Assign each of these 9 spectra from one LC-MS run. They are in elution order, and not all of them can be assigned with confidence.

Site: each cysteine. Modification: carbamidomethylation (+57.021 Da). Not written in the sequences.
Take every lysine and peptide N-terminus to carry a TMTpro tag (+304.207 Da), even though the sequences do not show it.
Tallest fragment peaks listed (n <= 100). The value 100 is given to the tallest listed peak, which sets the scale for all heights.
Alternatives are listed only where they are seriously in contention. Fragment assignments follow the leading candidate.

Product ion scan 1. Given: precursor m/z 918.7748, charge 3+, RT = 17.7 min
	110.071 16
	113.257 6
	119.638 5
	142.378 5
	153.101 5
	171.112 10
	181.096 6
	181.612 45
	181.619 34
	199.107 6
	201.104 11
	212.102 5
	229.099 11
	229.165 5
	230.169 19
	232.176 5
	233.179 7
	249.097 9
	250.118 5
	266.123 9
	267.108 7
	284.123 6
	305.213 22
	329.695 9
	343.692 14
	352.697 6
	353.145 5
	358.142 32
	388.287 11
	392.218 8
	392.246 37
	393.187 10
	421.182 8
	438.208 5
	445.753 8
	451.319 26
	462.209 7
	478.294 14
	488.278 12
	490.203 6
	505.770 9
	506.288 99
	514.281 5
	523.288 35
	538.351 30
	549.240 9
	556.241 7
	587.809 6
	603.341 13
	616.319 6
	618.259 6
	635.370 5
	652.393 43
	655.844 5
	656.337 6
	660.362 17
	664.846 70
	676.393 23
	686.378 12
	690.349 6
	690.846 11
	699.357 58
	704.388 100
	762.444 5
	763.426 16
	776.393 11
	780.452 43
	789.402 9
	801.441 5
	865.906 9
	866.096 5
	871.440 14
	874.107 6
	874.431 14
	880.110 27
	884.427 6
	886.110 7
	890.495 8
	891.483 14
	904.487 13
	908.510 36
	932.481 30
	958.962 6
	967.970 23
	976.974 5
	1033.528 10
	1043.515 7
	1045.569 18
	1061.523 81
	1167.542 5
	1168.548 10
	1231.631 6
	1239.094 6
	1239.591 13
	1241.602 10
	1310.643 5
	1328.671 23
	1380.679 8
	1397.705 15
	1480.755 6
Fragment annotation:
| m/z | ion |
|---|---|
| 110.071 | imm H |
| 171.112 | int PT-CO |
| 181.096 | int PT-H2O |
| 199.107 | int PT |
| 201.104 | int PM-CO |
| 212.102 | int NP |
| 229.099 | int PM |
| 249.097 | int EH-H2O |
| 266.123 | int HQ |
| 267.108 | int EH |
| 284.123 | int PGE |
| 305.213 | tag ion |
| 358.142 | int PME |
| 392.246 | b1 |
| 421.182 | int PGEH |
| 445.753 | y5-H2O++ |
| 451.319 | y1 |
| 478.294 | a2 |
| 488.278 | b2-H2O |
| 506.288 | b2 |
| 514.281 | y6-H2O++ |
| 523.288 | y6++ |
| 538.351 | y2 |
| 549.240 | int PGEHQ |
| 556.241 | int PTPME |
| 587.809 | y7++ |
| 603.341 | b3 |
| 616.319 | y8++ |
| 635.370 | y3-NH3 |
| 652.393 | y3 |
| 655.844 | y9-H2O++ |
| 656.337 | y9-NH3++ |
| 664.846 | y9++ |
| 676.393 | a4 |
| 686.378 | b4-H2O |
| 699.357 | y10-H3PO4++ |
| 704.388 | b4 |
| 762.444 | y4-H2O |
| 763.426 | y4-NH3 |
| 780.452 | y4 |
| 801.441 | b5 |
| 886.110 | parent-H3PO4+++ |
| 890.495 | y5-H2O |
| 891.483 | y5-NH3 |
| 904.487 | a6 |
| 908.510 | y5 |
| 932.481 | b6 |
| 976.974 | y15-H3PO4++ |
| 1033.528 | a7 |
| 1043.515 | b7-H2O |
| 1045.569 | y6 |
| 1061.523 | b7 |
| 1231.631 | y8 |
| 1241.602 | b9-H2O |
| 1397.705 | y10-H3PO4 |
ID: SNPTPMEPTS(ph)PGEHQQNSK [0.98]
Elemental formula: C100[13C]14H183N28[15N]4O42PS; Monoisotopic mass: 2753.2977 Da; Matched intensity: 70%; Bond coverage: 16 of 18

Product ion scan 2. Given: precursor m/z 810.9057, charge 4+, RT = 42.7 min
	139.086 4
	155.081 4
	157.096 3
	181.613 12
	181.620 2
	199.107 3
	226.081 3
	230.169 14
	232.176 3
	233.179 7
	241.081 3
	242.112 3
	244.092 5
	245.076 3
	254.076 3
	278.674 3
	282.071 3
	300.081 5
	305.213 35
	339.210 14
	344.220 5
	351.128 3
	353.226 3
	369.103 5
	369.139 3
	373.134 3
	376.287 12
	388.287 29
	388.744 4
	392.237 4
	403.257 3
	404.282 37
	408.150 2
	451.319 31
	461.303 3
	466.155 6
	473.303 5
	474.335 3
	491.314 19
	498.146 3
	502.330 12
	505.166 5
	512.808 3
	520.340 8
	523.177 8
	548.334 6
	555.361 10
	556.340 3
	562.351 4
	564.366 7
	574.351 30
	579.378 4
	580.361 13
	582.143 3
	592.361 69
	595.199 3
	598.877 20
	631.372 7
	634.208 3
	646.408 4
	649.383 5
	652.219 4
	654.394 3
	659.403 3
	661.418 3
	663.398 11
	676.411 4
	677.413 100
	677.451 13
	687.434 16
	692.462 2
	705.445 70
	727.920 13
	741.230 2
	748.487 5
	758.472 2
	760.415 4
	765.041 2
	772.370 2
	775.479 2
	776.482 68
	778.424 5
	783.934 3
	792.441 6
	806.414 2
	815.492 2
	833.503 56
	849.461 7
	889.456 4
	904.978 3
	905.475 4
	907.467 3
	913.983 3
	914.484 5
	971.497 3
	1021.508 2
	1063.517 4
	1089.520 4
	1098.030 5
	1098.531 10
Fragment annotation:
| m/z | ion |
|---|---|
| 155.081 | int GP |
| 226.081 | int EN-H2O |
| 242.112 | int GPS |
| 244.092 | int EN |
| 245.076 | int DE |
| 305.213 | tag ion |
| 339.210 | y3++ |
| 373.134 | int ENE |
| 376.287 | a1 |
| 404.282 | b1 |
| 451.319 | y1 |
| 473.303 | b2-H2O |
| 491.314 | b2 |
| 502.330 | int SK-H2O |
| 520.340 | int SK |
| 555.361 | y4++ |
| 562.351 | y2-H2O |
| 564.366 | a3 |
| 574.351 | b3-H2O |
| 580.361 | y2 |
| 582.143 | int PSS(ph)DD |
| 592.361 | b3 |
| 598.877 | y5++ |
| 631.372 | int ESK-H2O |
| 649.383 | int ESK |
| 654.394 | y6-H2O++ |
| 659.403 | y3-H2O |
| 663.398 | y6++ |
| 677.413 | y3 |
| 677.451 | a4 |
| 687.434 | b4-H2O |
| 705.445 | b4 |
| 727.920 | y7++ |
| 748.487 | a5 |
| 758.472 | b5-H2O |
| 776.482 | b5 |
| 778.424 | int EESK |
| 783.934 | y8-NH3++ |
| 792.441 | y8++ |
| 815.492 | b6-H2O |
| 833.503 | b6 |
| 849.461 | y9++ |
| 904.978 | y10-H2O++ |
| 905.475 | y10-NH3++ |
| 913.983 | y10++ |
| 914.484 | y10++ 13C |
| 971.497 | y11++ |
| 1063.517 | y13-H3PO4++ |
ID: VSTLAGPSS(ph)DDENEEESKPEK [0.70] / VSTLAGPS(ph)SDDENEEESKPEK [0.30]

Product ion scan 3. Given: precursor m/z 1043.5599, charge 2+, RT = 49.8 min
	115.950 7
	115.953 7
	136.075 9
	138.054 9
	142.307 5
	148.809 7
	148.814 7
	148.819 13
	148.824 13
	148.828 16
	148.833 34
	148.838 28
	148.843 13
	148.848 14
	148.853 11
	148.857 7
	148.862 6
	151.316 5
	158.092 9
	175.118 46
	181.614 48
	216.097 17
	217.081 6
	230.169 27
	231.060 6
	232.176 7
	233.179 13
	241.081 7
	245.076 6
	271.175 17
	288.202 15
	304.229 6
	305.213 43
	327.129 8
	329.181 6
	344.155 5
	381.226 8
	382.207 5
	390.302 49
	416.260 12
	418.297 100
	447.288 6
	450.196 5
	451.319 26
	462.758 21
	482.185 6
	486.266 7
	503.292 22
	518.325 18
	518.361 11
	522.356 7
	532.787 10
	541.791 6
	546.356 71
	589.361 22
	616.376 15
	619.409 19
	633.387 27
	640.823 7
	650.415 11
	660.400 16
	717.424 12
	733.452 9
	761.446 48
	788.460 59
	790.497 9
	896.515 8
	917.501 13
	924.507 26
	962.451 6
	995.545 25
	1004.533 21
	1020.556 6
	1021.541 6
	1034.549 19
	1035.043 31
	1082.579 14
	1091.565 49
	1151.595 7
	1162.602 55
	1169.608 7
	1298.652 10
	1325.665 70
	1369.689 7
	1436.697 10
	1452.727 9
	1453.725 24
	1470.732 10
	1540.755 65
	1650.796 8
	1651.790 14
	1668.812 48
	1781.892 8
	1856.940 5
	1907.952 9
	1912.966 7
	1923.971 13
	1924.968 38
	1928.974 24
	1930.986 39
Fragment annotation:
| m/z | ion |
|---|---|
| 136.075 | imm Y |
| 158.092 | y1-NH3 |
| 175.118 | y1 |
| 216.097 | int QS |
| 217.081 | int SE |
| 271.175 | y2-NH3 |
| 288.202 | y2 |
| 305.213 | tag ion |
| 329.181 | int ISQ |
| 344.155 | int QSQ |
| 390.302 | a1 |
| 416.260 | y3 |
| 418.297 | b1 |
| 450.196 | int SQYA |
| 486.266 | y4-NH3 |
| 503.292 | y4 |
| 518.361 | a2 |
| 546.356 | b2 |
| 616.376 | y5 |
| 633.387 | b3 |
| 717.424 | y6 |
| 733.452 | a4 |
| 761.446 | b4 |
| 788.460 | y7 |
| 896.515 | a5 |
| 917.501 | y8 |
| 924.507 | b5 |
| 995.545 | b6 |
| 1004.533 | y9 |
| 1034.549 | parent-H2O++ |
| 1035.043 | parent-NH3++ |
| 1082.579 | b7 |
| 1091.565 | y10 |
| 1151.595 | b8-H2O |
| 1162.602 | y11 |
| 1169.608 | b8 |
| 1298.652 | b9 |
| 1325.665 | y12 |
| 1369.689 | b10 |
| 1436.697 | y13-NH3 |
| 1452.727 | b11-H2O |
| 1453.725 | y13 |
| 1470.732 | b11 |
| 1540.755 | y14 |
| 1650.796 | y15-H2O |
| 1651.790 | y15-NH3 |
| 1668.812 | y15 |
| 1781.892 | b14-NH3 |
ID: LQSQYASSEATISQLR [0.99]
Elemental formula: C83[13C]7H149N23[15N]2O31; Monoisotopic mass: 2085.1027 Da; Matched intensity: 63%; Bond coverage: 15 of 15

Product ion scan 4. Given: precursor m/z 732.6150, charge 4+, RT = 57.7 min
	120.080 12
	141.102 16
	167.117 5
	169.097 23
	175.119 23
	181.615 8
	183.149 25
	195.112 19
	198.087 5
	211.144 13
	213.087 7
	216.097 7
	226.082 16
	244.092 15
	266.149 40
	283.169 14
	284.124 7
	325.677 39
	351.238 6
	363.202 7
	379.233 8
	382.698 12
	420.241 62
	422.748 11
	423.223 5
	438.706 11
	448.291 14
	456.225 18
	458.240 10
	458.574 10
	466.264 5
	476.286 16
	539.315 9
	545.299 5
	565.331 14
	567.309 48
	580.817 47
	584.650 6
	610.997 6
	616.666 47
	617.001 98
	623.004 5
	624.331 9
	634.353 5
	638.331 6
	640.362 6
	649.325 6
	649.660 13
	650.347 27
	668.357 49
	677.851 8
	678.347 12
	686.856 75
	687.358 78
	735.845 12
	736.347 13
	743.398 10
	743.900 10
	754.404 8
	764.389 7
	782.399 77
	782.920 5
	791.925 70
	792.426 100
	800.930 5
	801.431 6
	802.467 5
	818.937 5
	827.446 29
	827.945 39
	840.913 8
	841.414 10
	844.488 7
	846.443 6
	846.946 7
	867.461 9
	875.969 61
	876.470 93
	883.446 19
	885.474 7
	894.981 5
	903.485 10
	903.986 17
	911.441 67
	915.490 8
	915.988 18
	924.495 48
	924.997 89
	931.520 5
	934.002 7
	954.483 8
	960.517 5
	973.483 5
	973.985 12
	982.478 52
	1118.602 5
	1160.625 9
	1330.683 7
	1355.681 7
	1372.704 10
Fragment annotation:
| m/z | ion |
|---|---|
| 120.080 | imm F |
| 141.102 | int AP-CO |
| 167.117 | int PP-CO |
| 169.097 | int AP |
| 175.119 | y1 |
| 183.149 | int PL-CO |
| 195.112 | int PP |
| 198.087 | int TN-H2O |
| 211.144 | int PL |
| 213.087 | int PD |
| 216.097 | int TN |
| 226.082 | int NE-H2O |
| 244.092 | int NE |
| 266.149 | int APP |
| 283.169 | y4++ |
| 284.124 | int PDA |
| 363.202 | int PPAP |
| 379.233 | int PAPL |
| 420.241 | b1 |
| 422.748 | y7-H3PO4++ |
| 423.223 | int PLPD |
| 466.264 | y8-H3PO4++ |
| 476.286 | int PPAPL |
| 539.315 | a2 |
| 545.299 | y10-H3PO4++ |
| 565.331 | y4 |
| 567.309 | b2 |
| 580.817 | y11-H3PO4++ |
| 634.353 | y5-H3PO4 |
| 638.331 | y12-H3PO4++ |
| 640.362 | a3 |
| 649.325 | y18+++ |
| 649.660 | y18+++ 13C |
| 650.347 | b3-H2O |
| 668.357 | b3 |
| 686.856 | y13-H3PO4++ |
| 687.358 | y13-H3PO4++ 13C |
| 735.845 | y13++ |
| 736.347 | y13++ 13C |
| 743.398 | y14-H3PO4++ |
| 743.900 | y14-H3PO4++ 13C |
| 754.404 | a4 |
| 764.389 | b4-H2O |
| 782.399 | b4 |
| 791.925 | y15-H3PO4++ |
| 792.426 | y15-H3PO4++ 13C |
| 827.446 | y16-H3PO4++ |
| 827.945 | y16-H3PO4++ 13C |
| 840.913 | y15++ |
| 841.414 | y15++ 13C |
| 844.488 | y7-H3PO4 |
| 875.969 | y17-H3PO4++ |
| 876.470 | y17-H3PO4++ 13C |
| 883.446 | a5 |
| 911.441 | b5 |
| 924.495 | y18-H3PO4++ |
| 924.997 | y18-H3PO4++ 13C |
| 931.520 | y8-H3PO4 |
| 954.483 | a6 |
| 973.483 | y18++ |
| 973.985 | y18++ 13C |
| 982.478 | b6 |
| 1160.625 | y11-H3PO4 |
| 1372.704 | y13-H3PO4 |
ID: DFTNEAPPAPLPDASASPLS(ph)PHRR [0.95]
Elemental formula: C119[13C]7H197N34[15N]2O42P; Monoisotopic mass: 2926.4299 Da; Matched intensity: 78%; Bond coverage: 10 of 23

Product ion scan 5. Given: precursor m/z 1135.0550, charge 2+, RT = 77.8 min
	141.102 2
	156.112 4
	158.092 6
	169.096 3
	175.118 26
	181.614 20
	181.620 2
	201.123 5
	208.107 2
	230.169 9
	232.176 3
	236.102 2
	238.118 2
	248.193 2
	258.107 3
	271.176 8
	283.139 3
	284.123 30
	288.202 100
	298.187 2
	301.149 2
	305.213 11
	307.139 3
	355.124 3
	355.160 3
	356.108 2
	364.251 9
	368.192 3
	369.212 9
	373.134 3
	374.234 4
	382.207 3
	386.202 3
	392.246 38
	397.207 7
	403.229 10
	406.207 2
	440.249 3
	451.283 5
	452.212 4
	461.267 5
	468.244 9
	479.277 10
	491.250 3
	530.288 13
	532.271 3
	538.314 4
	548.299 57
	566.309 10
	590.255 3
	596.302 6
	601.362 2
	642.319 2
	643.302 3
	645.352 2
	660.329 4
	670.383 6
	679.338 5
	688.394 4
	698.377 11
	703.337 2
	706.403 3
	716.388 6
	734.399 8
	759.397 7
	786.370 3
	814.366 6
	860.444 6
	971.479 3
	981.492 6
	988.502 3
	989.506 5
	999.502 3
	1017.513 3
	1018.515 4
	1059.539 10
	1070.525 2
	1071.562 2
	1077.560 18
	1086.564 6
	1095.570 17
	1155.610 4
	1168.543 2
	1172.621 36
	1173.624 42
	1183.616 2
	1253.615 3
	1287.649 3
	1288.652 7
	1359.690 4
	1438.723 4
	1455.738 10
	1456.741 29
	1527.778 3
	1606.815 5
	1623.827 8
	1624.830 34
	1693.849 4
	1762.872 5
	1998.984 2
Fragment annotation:
| m/z | ion |
|---|---|
| 141.102 | int PA-CO |
| 158.092 | y1-NH3 |
| 169.096 | int PA |
| 175.118 | y1 |
| 201.123 | int TV |
| 258.107 | int QE |
| 271.176 | y2-NH3 |
| 283.139 | int AQT-H2O |
| 284.123 | int PAD |
| 288.202 | y2 |
| 301.149 | int AQT |
| 305.213 | tag ion |
| 355.124 | int QED-H2O |
| 355.160 | int APAD |
| 364.251 | a1 |
| 373.134 | int QED |
| 386.202 | y3-NH3 |
| 392.246 | b1 |
| 397.207 | int PADI |
| 403.229 | y3 |
| 451.283 | a2 |
| 452.212 | int PAPAD |
| 461.267 | b2-H2O |
| 468.244 | int PADIA |
| 479.277 | b2 |
| 532.271 | y4 |
| 548.299 | b3-H3PO4 |
| 596.302 | int PADIAQ |
| 642.319 | y5-H2O |
| 643.302 | y5-NH3 |
| 645.352 | b4-H3PO4 |
| 660.329 | y5 |
| 716.388 | b5-H3PO4 |
| 759.397 | y6 |
| 786.370 | a5 |
| 814.366 | b5 |
| 860.444 | y7 |
| 971.479 | y8-NH3 |
| 988.502 | y8 |
| 999.502 | b8-H3PO4 |
| 1059.539 | y9 |
| 1172.621 | y10 |
| 1173.624 | y10 13C |
| 1183.616 | b10-H3PO4 |
| 1287.649 | y11 |
| 1438.723 | y13-NH3 |
| 1455.738 | y13 |
| 1606.815 | y15-NH3 |
| 1623.827 | y15 |
ID: SSS(ph)PAPADIAQTVQEDLR [0.98]
Elemental formula: C86[13C]7H155N24[15N]2O37P; Monoisotopic mass: 2268.0960 Da; Matched intensity: 63%; Bond coverage: 15 of 17

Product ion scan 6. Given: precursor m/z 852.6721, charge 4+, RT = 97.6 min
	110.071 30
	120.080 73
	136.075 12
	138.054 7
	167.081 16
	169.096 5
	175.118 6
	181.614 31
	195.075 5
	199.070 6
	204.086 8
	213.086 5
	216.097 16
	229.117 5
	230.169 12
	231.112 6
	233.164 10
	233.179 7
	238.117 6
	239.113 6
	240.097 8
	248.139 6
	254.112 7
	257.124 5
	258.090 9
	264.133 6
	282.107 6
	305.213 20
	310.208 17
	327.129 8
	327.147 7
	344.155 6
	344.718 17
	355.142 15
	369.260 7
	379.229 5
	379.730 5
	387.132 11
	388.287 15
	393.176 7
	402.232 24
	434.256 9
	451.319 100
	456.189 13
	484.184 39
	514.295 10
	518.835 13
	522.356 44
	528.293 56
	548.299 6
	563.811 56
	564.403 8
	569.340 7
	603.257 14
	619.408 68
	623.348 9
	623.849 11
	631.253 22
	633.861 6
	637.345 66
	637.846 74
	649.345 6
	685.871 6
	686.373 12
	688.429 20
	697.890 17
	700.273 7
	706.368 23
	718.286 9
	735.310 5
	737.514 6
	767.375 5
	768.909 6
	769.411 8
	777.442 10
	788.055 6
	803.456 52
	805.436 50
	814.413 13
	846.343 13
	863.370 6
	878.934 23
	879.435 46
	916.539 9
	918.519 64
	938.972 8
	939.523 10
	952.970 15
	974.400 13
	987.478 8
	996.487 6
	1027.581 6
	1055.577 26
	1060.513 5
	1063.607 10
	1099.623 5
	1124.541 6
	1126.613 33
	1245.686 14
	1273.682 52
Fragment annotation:
| m/z | ion |
|---|---|
| 110.071 | imm H |
| 120.080 | imm F |
| 169.096 | int PA |
| 216.097 | int NT |
| 229.117 | int LD |
| 257.124 | int QQ |
| 258.090 | int PC |
| 305.213 | tag ion |
| 310.208 | y3++ |
| 344.155 | int SQQ |
| 344.718 | y4-H3PO4++ |
| 355.142 | int PPC |
| 387.132 | int PCE |
| 402.232 | y5-H3PO4++ |
| 434.256 | b1 |
| 451.319 | y1 |
| 484.184 | int PPCE |
| 522.356 | y2 |
| 528.293 | b7++ |
| 548.299 | b2 |
| 563.811 | b8++ |
| 619.408 | y3 |
| 631.253 | int PPCEF |
| 637.345 | b9++ |
| 637.846 | b9++ 13C |
| 649.345 | b3 |
| 685.871 | b10++ |
| 688.429 | y4-H3PO4 |
| 706.368 | b4 |
| 718.286 | int PPCEFS |
| 777.442 | a5 |
| 803.456 | y5-H3PO4 |
| 805.436 | b5 |
| 814.413 | b12++ |
| 878.934 | b13++ |
| 879.435 | b13++ 13C |
| 916.539 | y6-H3PO4 |
| 918.519 | b6 |
| 987.478 | b15-NH3++ |
| 1027.581 | a7 |
| 1055.577 | b7 |
| 1063.607 | y7-H3PO4 |
| 1126.613 | b8 |
| 1245.686 | a9 |
| 1273.682 | b9 |
ID: ENTGVLHAFPPCEFSQQFLDS(ph)PAK [0.99]
Elemental formula: C138[13C]14H230N33[15N]4O47PS; Monoisotopic mass: 3406.6554 Da; Matched intensity: 73%; Bond coverage: 15 of 23

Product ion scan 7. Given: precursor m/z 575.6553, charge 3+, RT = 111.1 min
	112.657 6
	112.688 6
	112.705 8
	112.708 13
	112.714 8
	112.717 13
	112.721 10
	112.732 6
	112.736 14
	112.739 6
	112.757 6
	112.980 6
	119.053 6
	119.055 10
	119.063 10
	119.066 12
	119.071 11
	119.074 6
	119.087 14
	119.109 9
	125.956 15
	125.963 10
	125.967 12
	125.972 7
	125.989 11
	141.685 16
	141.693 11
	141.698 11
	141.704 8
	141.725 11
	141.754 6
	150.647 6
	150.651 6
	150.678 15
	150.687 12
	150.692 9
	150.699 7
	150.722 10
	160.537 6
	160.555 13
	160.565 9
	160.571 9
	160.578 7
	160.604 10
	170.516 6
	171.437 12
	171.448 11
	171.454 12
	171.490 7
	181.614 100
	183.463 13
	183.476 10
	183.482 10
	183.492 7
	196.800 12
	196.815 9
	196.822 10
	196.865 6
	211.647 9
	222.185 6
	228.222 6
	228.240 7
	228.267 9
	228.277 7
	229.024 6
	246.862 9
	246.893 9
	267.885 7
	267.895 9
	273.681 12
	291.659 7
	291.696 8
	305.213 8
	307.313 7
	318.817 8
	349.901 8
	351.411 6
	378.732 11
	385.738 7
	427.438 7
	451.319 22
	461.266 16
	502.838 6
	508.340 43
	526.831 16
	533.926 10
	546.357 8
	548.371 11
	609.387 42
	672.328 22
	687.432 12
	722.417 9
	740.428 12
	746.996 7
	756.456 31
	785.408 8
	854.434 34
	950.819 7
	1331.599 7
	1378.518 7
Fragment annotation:
| m/z | ion |
|---|---|
| 305.213 | tag ion |
| 451.319 | y1 |
| 461.266 | b2-H3PO4 |
| 508.340 | y2 |
| 609.387 | y3 |
| 672.328 | b3 |
| 687.432 | b4-H3PO4 |
| 722.417 | y4-H2O |
| 740.428 | y4 |
| 785.408 | b4 |
| 854.434 | b5-H2O |
ID: SS(ph)LLSLMTGK [0.70] / S(ph)SLLSLMTGK [0.30]

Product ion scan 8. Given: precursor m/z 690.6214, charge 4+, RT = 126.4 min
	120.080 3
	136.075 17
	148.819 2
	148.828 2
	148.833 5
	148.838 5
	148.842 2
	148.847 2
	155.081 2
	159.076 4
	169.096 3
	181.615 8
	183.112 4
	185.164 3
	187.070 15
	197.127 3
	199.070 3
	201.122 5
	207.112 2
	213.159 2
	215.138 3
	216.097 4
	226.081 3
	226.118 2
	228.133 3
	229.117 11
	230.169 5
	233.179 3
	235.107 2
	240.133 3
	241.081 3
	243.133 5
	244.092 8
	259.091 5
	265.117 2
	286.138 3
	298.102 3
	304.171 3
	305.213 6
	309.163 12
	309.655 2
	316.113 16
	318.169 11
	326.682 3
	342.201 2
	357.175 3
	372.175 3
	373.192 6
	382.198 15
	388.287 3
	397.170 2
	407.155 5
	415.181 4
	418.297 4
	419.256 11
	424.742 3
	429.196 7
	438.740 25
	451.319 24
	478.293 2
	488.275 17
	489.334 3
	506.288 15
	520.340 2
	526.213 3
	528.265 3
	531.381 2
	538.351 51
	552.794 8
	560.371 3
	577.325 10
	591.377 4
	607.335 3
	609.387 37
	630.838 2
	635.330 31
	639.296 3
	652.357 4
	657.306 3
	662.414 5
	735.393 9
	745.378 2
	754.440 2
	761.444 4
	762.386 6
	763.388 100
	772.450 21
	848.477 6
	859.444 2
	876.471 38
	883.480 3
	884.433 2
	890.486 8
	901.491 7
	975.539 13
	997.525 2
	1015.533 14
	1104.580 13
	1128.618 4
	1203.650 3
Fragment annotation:
| m/z | ion |
|---|---|
| 136.075 | imm Y |
| 159.076 | int AS |
| 185.164 | int IV-CO |
| 187.070 | int GE |
| 201.122 | int VE-CO |
| 207.112 | int YA-CO |
| 213.159 | int IV |
| 215.138 | int EL-CO |
| 216.097 | int NE-CO |
| 226.081 | int NE-H2O |
| 228.133 | int IN |
| 229.117 | int VE |
| 235.107 | int YA |
| 241.081 | int EE-H2O |
| 243.133 | int EL |
| 244.092 | int NE |
| 259.091 | int EE |
| 286.138 | int EVG |
| 298.102 | int GEE-H2O |
| 305.213 | tag ion |
| 316.113 | int GEE |
| 342.201 | int IVE |
| 357.175 | int INE |
| 372.175 | int EEL |
| 407.155 | int NEY |
| 415.181 | int EVGE |
| 419.256 | b1 |
| 429.196 | int GEEL |
| 451.319 | y1 |
| 478.293 | a2 |
| 488.275 | b2-H2O |
| 506.288 | b2 |
| 520.340 | y2-H2O |
| 538.351 | y2 |
| 591.377 | y3-H2O |
| 607.335 | a3 |
| 609.387 | y3 |
| 635.330 | b3 |
| 735.393 | a4 |
| 745.378 | b4-H2O |
| 754.440 | y4-H2O |
| 763.388 | b4 |
| 772.450 | y4 |
| 848.477 | a5 |
| 859.444 | b5-NH3 |
| 876.471 | b5 |
| 883.480 | y5-H2O |
| 901.491 | y5 |
| 975.539 | b6 |
| 997.525 | y6-H2O |
| 1015.533 | y6 |
| 1104.580 | b7 |
| 1128.618 | y7 |
| 1203.650 | b8 |
ID: NSEQIVEVGEELINEYASK [0.99]
Elemental formula: C108[13C]14H197N25[15N]4O42; Monoisotopic mass: 2758.4522 Da; Matched intensity: 73%; Bond coverage: 15 of 18

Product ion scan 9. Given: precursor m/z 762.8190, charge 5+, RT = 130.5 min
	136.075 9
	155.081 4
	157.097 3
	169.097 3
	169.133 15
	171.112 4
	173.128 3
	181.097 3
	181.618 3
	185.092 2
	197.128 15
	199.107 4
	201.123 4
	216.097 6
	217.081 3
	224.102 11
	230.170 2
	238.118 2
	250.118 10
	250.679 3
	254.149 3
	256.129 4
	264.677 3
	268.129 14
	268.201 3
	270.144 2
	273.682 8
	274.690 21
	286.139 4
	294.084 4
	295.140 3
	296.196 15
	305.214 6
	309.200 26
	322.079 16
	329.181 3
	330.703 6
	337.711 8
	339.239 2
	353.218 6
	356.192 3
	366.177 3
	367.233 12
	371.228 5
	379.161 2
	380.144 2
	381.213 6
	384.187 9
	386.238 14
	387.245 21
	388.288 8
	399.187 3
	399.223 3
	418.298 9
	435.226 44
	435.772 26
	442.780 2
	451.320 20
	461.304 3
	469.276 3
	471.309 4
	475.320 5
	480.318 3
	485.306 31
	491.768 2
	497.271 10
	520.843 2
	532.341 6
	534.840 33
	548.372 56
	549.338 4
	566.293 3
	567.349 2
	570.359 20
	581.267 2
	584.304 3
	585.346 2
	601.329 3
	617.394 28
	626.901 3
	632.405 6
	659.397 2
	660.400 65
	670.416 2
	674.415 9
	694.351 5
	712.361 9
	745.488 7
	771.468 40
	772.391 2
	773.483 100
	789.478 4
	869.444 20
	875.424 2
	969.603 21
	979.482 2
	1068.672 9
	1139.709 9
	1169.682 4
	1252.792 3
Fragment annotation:
| m/z | ion |
|---|---|
| 136.075 | imm Y |
| 155.081 | int PG |
| 169.097 | int PA |
| 169.133 | int PV-CO |
| 171.112 | int VA |
| 173.128 | int IS-CO |
| 181.097 | int PT-H2O |
| 197.128 | int PV |
| 199.107 | int PT |
| 201.123 | int IS |
| 216.097 | int SQ |
| 217.081 | int SE |
| 238.118 | int PAS-H2O |
| 256.129 | int PAS |
| 268.129 | int PTS-H2O |
| 274.690 | y2++ |
| 286.139 | int PTS |
| 296.196 | int PVV |
| 305.214 | tag ion |
| 309.200 | y3-H3PO4++ |
| 322.079 | int PGS(ph) |
| 329.181 | int LSQ |
| 337.711 | y4-H3PO4++ |
| 356.192 | int GGQL |
| 367.233 | int PVVA |
| 371.228 | int VAIS |
| 380.144 | int SEY |
| 384.187 | int PASGA |
| 386.238 | y5-H3PO4++ |
| 399.223 | int PTSI |
| 418.298 | b1 |
| 435.226 | y5++ |
| 442.780 | y6-H3PO4++ |
| 451.320 | y1 |
| 475.320 | b2 |
| 480.318 | int PVVAI |
| 491.768 | y6++ |
| 497.271 | int PASGAL |
| 532.341 | b3 |
| 548.372 | y2 |
| 567.349 | int PVVAIS |
| 585.346 | y9-H3PO4++ |
| 617.394 | y3-H3PO4 |
| 632.405 | a4 |
| 660.400 | b4 |
| 674.415 | y4-H3PO4 |
| 745.488 | a5 |
| 771.468 | y5-H3PO4 |
| 772.391 | y4 |
| 773.483 | b5 |
| 869.444 | y5 |
| 969.603 | b7 |
| 1068.672 | b8 |
| 1139.709 | b9 |
| 1169.682 | y9-H3PO4 |
| 1252.792 | b10 |
ID: LGGQLPVVAISLSEYPASGALSQPTSIPGS(ph)PK [0.99]
Elemental formula: C156[13C]14H280N37[15N]4O54P; Monoisotopic mass: 3809.0513 Da; Matched intensity: 72%; Bond coverage: 14 of 31

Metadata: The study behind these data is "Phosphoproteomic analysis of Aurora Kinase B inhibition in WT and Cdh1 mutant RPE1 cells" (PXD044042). Species sampled: Homo sapiens. Experimental condition: strain: RPE1; material: cells; tmt mix: wild type and Cdh1 mutant, barasertib and untreated. Protein cleavage by trypsin. Measured on Orbitrap Eclipse (HCD).